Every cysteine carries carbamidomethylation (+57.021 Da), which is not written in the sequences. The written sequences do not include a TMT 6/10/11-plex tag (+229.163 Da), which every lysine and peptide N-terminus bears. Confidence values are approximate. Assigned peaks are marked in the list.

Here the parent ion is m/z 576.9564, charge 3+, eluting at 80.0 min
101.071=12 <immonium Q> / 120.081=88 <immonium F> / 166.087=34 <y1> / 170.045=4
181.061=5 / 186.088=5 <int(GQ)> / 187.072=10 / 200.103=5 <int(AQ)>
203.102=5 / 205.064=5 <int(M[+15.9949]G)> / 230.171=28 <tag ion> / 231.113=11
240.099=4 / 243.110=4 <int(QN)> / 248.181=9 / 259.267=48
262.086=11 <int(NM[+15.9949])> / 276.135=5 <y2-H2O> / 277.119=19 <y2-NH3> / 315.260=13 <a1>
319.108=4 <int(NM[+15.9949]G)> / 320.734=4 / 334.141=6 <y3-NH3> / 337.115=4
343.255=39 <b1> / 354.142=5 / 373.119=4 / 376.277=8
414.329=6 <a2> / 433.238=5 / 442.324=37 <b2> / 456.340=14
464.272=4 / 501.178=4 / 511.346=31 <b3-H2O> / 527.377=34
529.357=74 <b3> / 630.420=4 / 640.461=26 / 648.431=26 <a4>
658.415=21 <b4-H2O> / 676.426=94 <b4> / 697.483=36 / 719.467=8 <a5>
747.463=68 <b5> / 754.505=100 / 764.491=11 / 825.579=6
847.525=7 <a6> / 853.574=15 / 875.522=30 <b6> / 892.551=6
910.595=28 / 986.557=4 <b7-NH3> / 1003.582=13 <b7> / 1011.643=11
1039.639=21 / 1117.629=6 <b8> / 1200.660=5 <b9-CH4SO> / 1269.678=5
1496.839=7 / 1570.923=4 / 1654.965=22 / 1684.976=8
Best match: LVSFAQQNM[+15.9949]GGGQF
Confidence: 99%
Modifications: oxidation on M9; Molecular formula: C73[13C]4H118N19[15N]O23S; Mass error: -1.7 ppm; Backbone bonds with an ion: 9 of 13; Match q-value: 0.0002; Source protein: Small, acid-soluble spore protein A (sspA, P04831); Protein positions: 56-69; Taxon: Bacillus subtilis; Measured neutral mass: 1727.847 Da

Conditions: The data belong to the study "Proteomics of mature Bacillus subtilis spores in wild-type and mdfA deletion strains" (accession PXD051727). The sample is from Bacillus subtilis PY79. Experimental condition: strain: PY79; material: mature spores; extract: high pH reversed-phase peptide fraction; fraction: 7. The sample was digested using trypsin. Instrument: Orbitrap Fusion.